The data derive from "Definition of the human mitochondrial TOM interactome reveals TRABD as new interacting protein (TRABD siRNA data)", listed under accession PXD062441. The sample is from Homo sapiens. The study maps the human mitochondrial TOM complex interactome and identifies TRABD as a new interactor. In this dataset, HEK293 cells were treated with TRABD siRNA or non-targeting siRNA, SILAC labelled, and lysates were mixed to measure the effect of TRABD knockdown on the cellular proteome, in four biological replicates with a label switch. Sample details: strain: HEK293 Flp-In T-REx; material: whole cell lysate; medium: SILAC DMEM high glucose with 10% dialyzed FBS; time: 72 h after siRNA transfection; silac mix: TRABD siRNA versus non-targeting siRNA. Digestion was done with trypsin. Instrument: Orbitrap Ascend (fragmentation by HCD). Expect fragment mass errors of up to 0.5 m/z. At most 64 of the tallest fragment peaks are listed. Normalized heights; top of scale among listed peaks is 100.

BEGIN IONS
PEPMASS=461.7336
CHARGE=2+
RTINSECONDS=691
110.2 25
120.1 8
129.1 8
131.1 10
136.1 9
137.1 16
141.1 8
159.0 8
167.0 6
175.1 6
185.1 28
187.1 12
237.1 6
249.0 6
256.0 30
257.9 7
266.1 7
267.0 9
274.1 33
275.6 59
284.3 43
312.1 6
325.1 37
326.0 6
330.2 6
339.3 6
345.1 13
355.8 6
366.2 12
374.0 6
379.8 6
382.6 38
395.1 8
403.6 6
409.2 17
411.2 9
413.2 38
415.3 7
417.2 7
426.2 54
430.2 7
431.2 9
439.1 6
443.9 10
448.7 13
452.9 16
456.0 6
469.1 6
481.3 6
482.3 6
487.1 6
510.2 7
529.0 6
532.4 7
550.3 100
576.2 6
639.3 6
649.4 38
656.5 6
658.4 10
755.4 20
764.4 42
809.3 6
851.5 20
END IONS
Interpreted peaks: y4 at 550.3 | y4++ at 275.6 | y7++ at 426.2 | y2 at 284.3 | y6 at 764.4 | y3 at 413.2 | y6++ at 382.6 | y5 at 649.4 | y5++ at 325.1 | b3 at 274.1 | b3-H2O or b5++ at 256.0 | y1 at 185.1 | imm. H at 110.2 | y7 at 851.5 | precursor-H2O++ at 452.9 | a2 at 131.1 | b2-H2O at 141.1 | b2 at 159.0 | b5 at 510.2 | y2-H2O at 266.1 | y4-H2O at 532.4 | b6 at 639.3
Peptide call: ASDVHEVR[Label:13C(6)15N(4)] (confidence 0.99)
Molecular formula: C31[13C]6H61N9[15N]4O14 | Calculated monoisotopic mass: 921.4544 Da | Bond coverage: 7 of 7 | Species: Homo sapiens | Observed mass: 921.453 Da